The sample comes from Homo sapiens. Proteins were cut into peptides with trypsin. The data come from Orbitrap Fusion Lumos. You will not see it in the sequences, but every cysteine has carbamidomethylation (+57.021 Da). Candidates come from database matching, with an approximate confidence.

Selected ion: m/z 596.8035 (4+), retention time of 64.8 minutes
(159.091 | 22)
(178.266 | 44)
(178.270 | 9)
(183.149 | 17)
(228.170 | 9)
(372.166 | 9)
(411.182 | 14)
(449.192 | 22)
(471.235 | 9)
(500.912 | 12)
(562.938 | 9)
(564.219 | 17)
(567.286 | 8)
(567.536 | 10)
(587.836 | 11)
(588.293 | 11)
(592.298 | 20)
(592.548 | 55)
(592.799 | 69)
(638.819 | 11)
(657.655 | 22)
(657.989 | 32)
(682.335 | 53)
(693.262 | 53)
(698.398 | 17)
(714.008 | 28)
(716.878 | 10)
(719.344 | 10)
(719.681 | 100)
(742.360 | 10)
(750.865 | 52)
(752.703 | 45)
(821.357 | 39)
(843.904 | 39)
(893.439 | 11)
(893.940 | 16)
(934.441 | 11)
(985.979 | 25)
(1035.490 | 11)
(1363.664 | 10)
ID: KVWGQVWHSIQTLKEDCNR (confidence 99%)
Explained intensity: 84%
Backbone bonds with an ion: 14 of 18
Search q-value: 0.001
Species: Homo sapiens
Precursor neutral mass: 2383.185 Da
Stretches of unproven order: G4-Q5, I10-Q11, C17-R19
Identified fragments:
(159.091 | 22) W immonium
(178.266 | 44) none
(178.270 | 9) none
(183.149 | 17) none
(228.170 | 9) b2
(372.166 | 9) int(WGQ)
(411.182 | 14) y6++
(449.192 | 22) y3
(471.235 | 9) int(VWGQ)
(500.912 | 12) y12+++
(562.938 | 9) y13+++
(564.219 | 17) y4
(567.286 | 8) none
(567.536 | 10) none
(587.836 | 11) none
(588.293 | 11) none
(592.298 | 20) precursor-H2O++++
(592.548 | 55) precursor-NH3++++
(592.799 | 69) precursor-NH3++++ isotope
(638.819 | 11) y10++
(657.655 | 22) y16+++
(657.989 | 32) y16+++ isotope
(682.335 | 53) y11++
(693.262 | 53) y5
(698.398 | 17) b6
(714.008 | 28) none
(716.878 | 10) b12-H2O++
(719.344 | 10) none
(719.681 | 100) y17+++
(742.360 | 10) none
(750.865 | 52) y12++
(752.703 | 45) y18+++
(821.357 | 39) y6
(843.904 | 39) y13++
(893.439 | 11) y14++
(893.940 | 16) y14++ isotope
(934.441 | 11) y7
(985.979 | 25) y16++
(1035.490 | 11) y8
(1363.664 | 10) y11